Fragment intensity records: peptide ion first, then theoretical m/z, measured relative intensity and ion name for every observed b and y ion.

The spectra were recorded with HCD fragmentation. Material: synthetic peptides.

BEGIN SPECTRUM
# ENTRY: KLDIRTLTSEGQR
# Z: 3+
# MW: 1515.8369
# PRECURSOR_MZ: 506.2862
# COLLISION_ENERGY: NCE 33
175.119=8 [y1]  242.186=3 [b2]  288.640=1 [y5²⁺]  303.178=1 [y2]
313.703=1 [b5²⁺]  339.164=1 [y6²⁺]  357.213=4 [b3]  360.199=9 [y3]
364.227=1 [b6²⁺]  420.769=1 [b7²⁺]  446.230=1 [y8²⁺]  471.293=3 [b8²⁺]
489.242=3 [y4]  514.809=1 [b9²⁺]  524.281=3 [y9²⁺]  576.274=7 [y5]
579.330=1 [b10²⁺]  580.823=100 [y10²⁺]  607.841=1 [b11²⁺]  638.336=63 [y11²⁺]
677.321=7 [y6]  694.878=77 [y12²⁺]  790.405=2 [y7]  840.530=1 [b7]
891.453=4 [y8]
END SPECTRUM

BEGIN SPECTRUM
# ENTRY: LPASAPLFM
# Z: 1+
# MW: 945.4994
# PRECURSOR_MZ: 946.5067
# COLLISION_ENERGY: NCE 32
150.058=3 [y1]  211.144=100 [b2]  282.181=26 [b3]  297.127=74 [y2]
369.213=28 [b4]  410.211=6 [y3]  440.250=35 [b5]  507.264=89 [y4]
537.303=14 [b6]  578.301=10 [y5]  650.387=9 [b7]  797.456=3 [b8]
833.423=6 [y8]
END SPECTRUM

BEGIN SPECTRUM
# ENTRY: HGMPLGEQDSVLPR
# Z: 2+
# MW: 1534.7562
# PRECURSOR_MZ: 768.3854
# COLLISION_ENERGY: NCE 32
175.119=5 [y1]  195.088=53 [b2]  272.172=12 [y2]  326.128=40 [b3]
385.256=3 [y3]  571.356=22 [y5]  605.825=21 [y11²⁺]  671.345=4 [y12²⁺]
814.442=5 [y7]  943.484=5 [y8]  965.415=3 [b9]  1000.506=22 [y9]
1113.590=3 [y10]  1210.643=100 [y11]  1341.683=17 [y12]  1398.705=27 [y13]
END SPECTRUM

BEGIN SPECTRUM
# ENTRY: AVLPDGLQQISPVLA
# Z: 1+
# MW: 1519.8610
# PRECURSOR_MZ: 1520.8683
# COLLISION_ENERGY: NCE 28
284.197=1 [b3]  399.260=7 [y4]  486.292=4 [y5]  496.277=1 [b5]
553.298=2 [b6]  599.376=1 [y6]  666.382=10 [b7]  727.435=6 [y7]
794.441=18 [b8]  855.493=9 [y8]  922.499=48 [b9]  968.578=1 [y9]
1025.599=4 [y10]  1035.583=100 [b10]  1122.615=71 [b11]  1219.668=5 [b12]
1237.679=35 [y12]  1318.737=23 [b13]  1350.763=12 [y13]  1431.821=20 [b14]
END SPECTRUM

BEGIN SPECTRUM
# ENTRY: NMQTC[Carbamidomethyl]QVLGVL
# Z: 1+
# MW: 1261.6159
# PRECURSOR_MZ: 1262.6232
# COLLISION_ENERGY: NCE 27
635.228=27 [b5]  763.286=42 [b6]  862.355=100 [b7]  975.439=38 [b8]
1032.460=39 [b9]  1131.529=48 [b10]
END SPECTRUM

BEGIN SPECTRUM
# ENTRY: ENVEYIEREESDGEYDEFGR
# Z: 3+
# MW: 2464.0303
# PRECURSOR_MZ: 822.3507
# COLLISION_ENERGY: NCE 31
175.119=7 [y1]  232.140=9 [y2]  244.093=89 [b2]  343.161=24 [b3]
379.209=25 [y3]  393.674=5 [y6²⁺]  472.204=8 [b4]  508.251=47 [y4]
517.251=1 [b8²⁺]  623.278=33 [y5]  635.267=4 [b5]  748.351=1 [b6]
786.342=48 [y6]  794.829=22 [y13²⁺]  859.350=47 [y14²⁺]  915.384=9 [y7]
915.892=67 [y15²⁺]  972.406=46 [y8]  979.400=2 [b16²⁺]  997.424=100 [y16²⁺]
1033.495=1 [b8]  1043.922=2 [b17²⁺]  1061.945=93 [y17²⁺]  1087.433=11 [y9]
1111.480=40 [y18²⁺]  1162.537=1 [b9]  1168.501=3 [y19²⁺]  1174.465=20 [y10]
1291.580=2 [b10]  1303.507=4 [y11]  1378.612=1 [b11]  1432.550=4 [y12]
1679.703=1 [b14]
END SPECTRUM

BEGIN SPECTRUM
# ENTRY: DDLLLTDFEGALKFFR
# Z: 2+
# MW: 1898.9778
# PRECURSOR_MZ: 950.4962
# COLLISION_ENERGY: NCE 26
175.119=8 [y1]  231.061=7 [b2]  322.187=10 [y2]  344.145=100 [b3]
457.229=91 [b4]  469.256=29 [y3]  557.806=6 [y9²⁺]  570.313=34 [b5]
597.351=18 [y4]  615.319=3 [y10²⁺]  665.843=27 [y11²⁺]  671.361=17 [b6]
710.435=9 [y5]  722.385=49 [y12²⁺]  778.927=41 [y13²⁺]  781.472=5 [y6]
786.388=9 [b7]  835.469=33 [y14²⁺]  838.493=44 [y7]  892.983=12 [y15²⁺]
933.456=7 [b8]  967.536=30 [y8]  1062.499=3 [b9]  1114.604=54 [y9]
1190.558=6 [b11]  1229.631=52 [y10]  1330.679=90 [y11]  1443.763=38 [y12]
1556.847=2 [y13]
END SPECTRUM

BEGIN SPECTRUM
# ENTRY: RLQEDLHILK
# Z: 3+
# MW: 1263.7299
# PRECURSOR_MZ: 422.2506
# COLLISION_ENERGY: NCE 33
147.113=25 [y1]  199.629=2 [b3²⁺]  255.674=24 [y4²⁺]  260.197=14 [y2]
264.150=1 [b4²⁺]  270.192=19 [b2]  312.216=14 [y5²⁺]  321.664=1 [b5²⁺]
369.729=1 [y6²⁺]  373.281=14 [y3]  398.251=22 [b3]  446.735=37 [b7²⁺]
503.277=4 [b8²⁺]  510.340=17 [y4]  527.294=14 [b4]  559.819=1 [b9²⁺]
623.424=3 [y5]  642.321=100 [b5]  755.405=58 [b6]  867.493=1 [y7]
892.464=11 [b7]  1005.548=1 [b8]
END SPECTRUM

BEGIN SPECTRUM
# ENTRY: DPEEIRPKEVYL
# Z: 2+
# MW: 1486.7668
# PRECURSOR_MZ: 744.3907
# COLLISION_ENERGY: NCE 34
132.102=8 [y1]  213.087=44 [b2]  295.165=100 [y2]  342.130=46 [b3]
370.682=1 [b6²⁺]  394.234=2 [y3]  452.766=1 [y7²⁺]  471.172=40 [b4]
483.256=3 [b8²⁺]  523.276=1 [y4]  547.777=27 [b9²⁺]  573.830=3 [y9²⁺]
584.256=9 [b5]  597.312=22 [b10²⁺]  638.351=3 [y10²⁺]  651.371=1 [y5]
678.843=9 [b11²⁺]  686.877=42 [y11²⁺]  740.357=21 [b6]  748.424=7 [y6]
837.410=1 [b7]  904.525=16 [y7]  965.505=9 [b8]  1017.609=16 [y8]
1094.548=31 [b9]  1146.652=15 [y9]  1193.616=16 [b10]  1275.694=10 [y10]
END SPECTRUM